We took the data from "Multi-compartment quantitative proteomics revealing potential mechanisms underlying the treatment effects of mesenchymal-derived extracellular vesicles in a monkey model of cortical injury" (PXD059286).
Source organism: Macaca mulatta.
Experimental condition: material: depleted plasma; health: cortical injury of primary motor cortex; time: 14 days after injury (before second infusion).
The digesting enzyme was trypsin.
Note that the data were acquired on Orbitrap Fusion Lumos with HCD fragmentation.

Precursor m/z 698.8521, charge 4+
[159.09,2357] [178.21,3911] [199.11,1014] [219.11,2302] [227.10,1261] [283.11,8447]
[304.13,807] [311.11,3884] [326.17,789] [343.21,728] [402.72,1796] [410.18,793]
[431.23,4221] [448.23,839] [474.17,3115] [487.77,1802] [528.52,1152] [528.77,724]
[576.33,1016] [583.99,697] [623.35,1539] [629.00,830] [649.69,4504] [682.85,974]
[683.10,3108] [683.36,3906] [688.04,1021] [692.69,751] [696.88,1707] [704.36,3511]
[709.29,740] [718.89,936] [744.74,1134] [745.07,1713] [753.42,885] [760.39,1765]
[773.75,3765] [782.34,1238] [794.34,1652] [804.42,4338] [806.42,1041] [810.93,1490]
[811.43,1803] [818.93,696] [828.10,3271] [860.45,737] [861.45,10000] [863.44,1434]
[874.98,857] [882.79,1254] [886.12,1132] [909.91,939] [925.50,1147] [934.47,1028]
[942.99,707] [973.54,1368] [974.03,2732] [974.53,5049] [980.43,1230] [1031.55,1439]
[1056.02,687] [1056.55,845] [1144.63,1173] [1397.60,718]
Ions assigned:
861.45 y7
283.11 a2
974.53 y8
649.69 y17^3
804.42 y6
431.23 y7^2
311.11 b2
773.75 y21^3
828.10 y22^3
474.17 b3
974.03 y17^2
811.43 y14^2 M+1
487.77 y8^2
402.72 y6^2
745.07 y20^3 M+1
696.88 y12^2
623.35 y11^2
810.93 y14^2
1031.55 y18^2
782.34 b7-CH4SO
1144.63 y10
925.50 y16^2
744.74 y20^3
688.04 y18^3
576.33 y4
199.11 PT internal
753.42 y13^2
874.98 y15^2
448.23 y3
Peptide: M[Oxidation]YYSAVDPTKDIFTGLIGPMKIC[Carbamidomethyl]R 0.99
Molecular formula: C125H198N30O36S3
Calculated mass: 2791.3747 Da
Explained intensity: 62%
Observed mass: 2791.379 Da